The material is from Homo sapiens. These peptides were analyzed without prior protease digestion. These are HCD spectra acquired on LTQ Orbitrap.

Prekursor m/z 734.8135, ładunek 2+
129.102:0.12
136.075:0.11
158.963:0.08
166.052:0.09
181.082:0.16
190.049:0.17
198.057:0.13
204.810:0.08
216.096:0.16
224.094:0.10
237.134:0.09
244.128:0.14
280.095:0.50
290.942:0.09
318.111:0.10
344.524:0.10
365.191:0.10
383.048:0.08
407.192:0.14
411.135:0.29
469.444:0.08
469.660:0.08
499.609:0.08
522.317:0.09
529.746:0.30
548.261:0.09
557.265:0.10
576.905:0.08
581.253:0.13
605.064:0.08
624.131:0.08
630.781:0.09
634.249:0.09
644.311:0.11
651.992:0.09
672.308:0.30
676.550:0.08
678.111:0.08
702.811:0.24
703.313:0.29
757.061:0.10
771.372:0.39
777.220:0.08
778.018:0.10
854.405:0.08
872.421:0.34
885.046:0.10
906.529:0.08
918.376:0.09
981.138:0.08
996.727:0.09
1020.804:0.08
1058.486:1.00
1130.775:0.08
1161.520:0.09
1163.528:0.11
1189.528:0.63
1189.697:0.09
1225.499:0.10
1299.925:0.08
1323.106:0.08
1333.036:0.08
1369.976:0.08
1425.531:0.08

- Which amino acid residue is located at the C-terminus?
  G = glycine.

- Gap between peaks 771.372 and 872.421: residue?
  The gap equals 101.049 and corresponds to threonine (T), which has a residue mass of 101.048.

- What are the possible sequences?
  1. SGVYQHVTGEMM[Oxidation]GG | 99%

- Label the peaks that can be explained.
  136.08 -> imm Y | 216.10 -> y3-CH4SO | 237.13 -> internal HV | 244.13 -> b3 | 280.10 -> y3 | 318.11 -> internal GEM | 365.19 -> internal QHV | 407.19 -> b4 | 411.14 -> y4 | 529.75 -> b10^2+ | 634.25 -> y7-CH4SO | 644.31 -> a6 | 672.31 -> b6 | 702.81 -> p-CH4SO^2+ | 703.31 -> p-CH4SO^2+ iso1 | 771.37 -> b7 | 854.41 -> b8-H2O | 872.42 -> b8 | 1058.49 -> b10 | 1161.52 -> a11 | 1189.53 -> b11 | 1225.50 -> y11